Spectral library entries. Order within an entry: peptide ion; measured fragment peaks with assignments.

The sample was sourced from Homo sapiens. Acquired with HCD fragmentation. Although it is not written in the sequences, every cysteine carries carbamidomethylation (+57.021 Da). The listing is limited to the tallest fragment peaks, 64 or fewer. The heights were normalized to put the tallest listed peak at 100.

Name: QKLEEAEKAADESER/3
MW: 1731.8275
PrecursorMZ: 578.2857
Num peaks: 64
101.072 3 a1
102.055 3 E immonium
110.072 4
115.087 3
120.081 4
129.103 78
130.087 3
133.043 2
147.113 5
175.119 10 y1
178.065 4
186.124 3
215.140 3 internal LE-CO
222.124 5
235.119 3
239.150 15 b2-H2O
240.134 24 b2-NH3
243.134 4 internal LE
335.208 5
351.166 3
353.221 8 b3-NH3
370.245 3 b3
391.195 6 y3
453.220 10 y8(2+)
464.256 2
469.751 3 b8-H2O(2+)
482.259 4 b4-NH3
496.762 4
500.741 12
501.316 5
505.269 5 b9-H2O(2+)
505.768 5 b9-H2O(2+) M+1
511.599 10
520.237 13 y4
529.276 3
535.598 3 y14(3+)
540.788 2 b10-H2O(2+)
541.286 3 b10-H2O(2+) M+1
553.260 7 y10(2+)
566.609 6
566.939 8
572.280 59 precursor-H2O(3+)
572.611 100 precursor-NH3(3+)
598.797 3 b11-NH3(2+)
608.773 3 y11-H2O(2+)
611.309 3 b5-NH3
617.781 9 y11(2+)
635.265 16 y5
637.295 2
646.302 4
673.297 4 y12-H2O(2+)
681.357 3 b6-H2O
682.301 15 y12(2+)
706.301 25 y6
710.350 2
717.851 3
738.845 26 y13(2+)
743.380 2
777.337 27 y7
810.402 10 b7-H2O
811.394 5
905.429 6 y8
1000.476 8
1034.470 2 y9
Confidence in the match: 99%

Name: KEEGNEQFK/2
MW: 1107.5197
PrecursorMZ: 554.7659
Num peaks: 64
120.081 19 F immonium
129.065 1
129.102 100 y1-H2O
130.086 15 y1-NH3
147.112 27 y1
195.112 3
213.124 12
222.123 3
240.134 26 b2-H2O
241.117 9 b2-NH3
258.144 6 b2
276.168 2 y2-H2O
284.009 2
288.724 2
294.180 28 y2
344.150 2 b6(2+)
344.651 2
351.164 2
369.175 3 b3-H2O
370.161 3 b3-NH3
387.186 7 b3
399.668 1 b7-NH3(2+)
403.155 1
404.226 3 y3-H2O
405.211 10 y3-NH3
412.144 5
422.238 12 y3
429.172 2 internal GNEQ
430.156 2 internal EEGN
454.972 2
465.954 2
532.262 2
537.250 8
537.742 7
541.198 6
545.761 9 precursor-H2O(2+)
546.254 83 precursor-NH3(2+)
551.283 5 y4
558.227 2
559.203 2
565.315 2
576.231 2
665.323 5 y5
669.274 2
670.258 4
687.288 13 b6
688.283 6
704.316 7
705.310 6
707.458 2
707.569 2
722.346 35 y6
797.333 2 b7-H2O
798.323 6 b7-NH3
815.350 20 b7
817.335 2
833.376 13 y7-H2O
851.388 77 y7
944.410 2 b8-H2O
945.408 12
946.386 6
962.416 34 b8
980.430 99 y8
990.413 6
Confidence in the match: 99%

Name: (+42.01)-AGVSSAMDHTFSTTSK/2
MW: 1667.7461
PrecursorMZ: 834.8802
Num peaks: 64
129.102 51 y1-H2O
130.086 7 y1-NH3
147.113 15 y1
171.076 11 b2
187.108 6 internal VS
216.134 10 y2-H2O
226.119 9 internal GVS-H2O
234.145 28 y2
242.150 76 a3
244.130 11 internal GVS
270.145 100 b3
329.146 13
331.234 5
335.193 28 y3
339.166 22 b4-H2O
357.176 47 b4
386.138 5
408.189 21
426.198 27 b5-H2O
436.240 20 y4
444.209 5 b5
492.176 8
497.235 67 b6-H2O
515.246 20 b6
523.273 37 y5
613.277 6 y11(2+)
656.795 13 y12(2+)
659.404 5
670.340 30 y6
688.377 6
691.305 6 y13-H2O(2+)
700.310 31 y13(2+)
749.844 5 y14(2+)
771.386 35 y7
778.357 13 y15(2+)
813.357 5
816.868 10
817.376 11
825.875 40 precursor-H2O(2+)
827.397 6
845.474 15
870.380 5 a9
890.434 7 y8-H2O
898.369 15 b9
908.448 46 y8
916.515 17
978.440 8
987.547 15
999.421 13 b10
1005.452 7
1023.472 45 y9
1128.471 9 b11-H2O
1136.502 6 y10-H2O
1146.495 12 b11
1154.517 44 y10
1207.543 5 y11-H2O
1225.556 24 y11
1226.540 14
1229.649 9
1233.521 6 b12
1312.582 22 y12
1316.572 8
1381.606 6 y13-H2O
1399.618 53 y13
Confidence in the match: 99%